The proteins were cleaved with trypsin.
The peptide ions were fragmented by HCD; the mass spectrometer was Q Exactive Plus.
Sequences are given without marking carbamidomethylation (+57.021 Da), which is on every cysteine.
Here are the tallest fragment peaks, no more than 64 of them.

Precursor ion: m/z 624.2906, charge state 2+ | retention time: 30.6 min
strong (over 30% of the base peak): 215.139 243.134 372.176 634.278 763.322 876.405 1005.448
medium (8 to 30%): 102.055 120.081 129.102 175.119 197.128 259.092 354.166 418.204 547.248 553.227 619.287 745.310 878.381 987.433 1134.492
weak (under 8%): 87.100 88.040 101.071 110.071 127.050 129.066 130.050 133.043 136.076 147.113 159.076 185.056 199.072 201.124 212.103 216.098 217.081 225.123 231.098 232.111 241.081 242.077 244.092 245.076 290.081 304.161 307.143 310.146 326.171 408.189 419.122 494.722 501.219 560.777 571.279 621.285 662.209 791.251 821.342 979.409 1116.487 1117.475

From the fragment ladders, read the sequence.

The precursor sits at m/z 624.2906 with charge 2+, so the neutral mass is 1246.567 Da.

y series (read from the C-terminus; start 19.018, water plus a proton):
y1 175.119: +156.101 = R
y2 304.161: +129.042 = E
y3 418.204: +114.043 = N
y4 547.248: +129.044 = E
y5 634.278: +87.030 = S
y6 763.322: +129.044 = E
y7 876.405: +113.083 = L/I
y8 1005.448: +129.043 = E
y9 1134.492: +129.044 = E
Taking the last y ion from MH+ leaves 113.08 = L/I

From a start of one proton (1.007), the b ions read from the N-terminal end:
b2 243.134: +242.127 = possibly E + L/I, or K + N (order not shown)
b3 372.176: +129.042 = E

The matched peptide reads IEELESENER and has a calculated mass of 1246.568 Da. Telling L from I takes more than these masses.

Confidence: near certain
Annotation:
immonium E 102.06
y1 175.12
int(ES-H2O) 199.07
a2 215.14
int(EN-CO) 216.10
int(ES) 217.08
b2-H2O 225.12
int(EE-CO) 231.10
int(EE-H2O) 241.08
b2 243.13
int(EN) 244.09
int(EE) 259.09
y2 304.16
b3-H2O 354.17
b3 372.18
y3 418.20
int(EELE) 501.22
y4 547.25
y5 634.28
y6-H2O 745.31
y6 763.32
y7 876.41
y8-H2O 987.43
y8 1005.45
y9-H2O 1116.49
y9 1134.49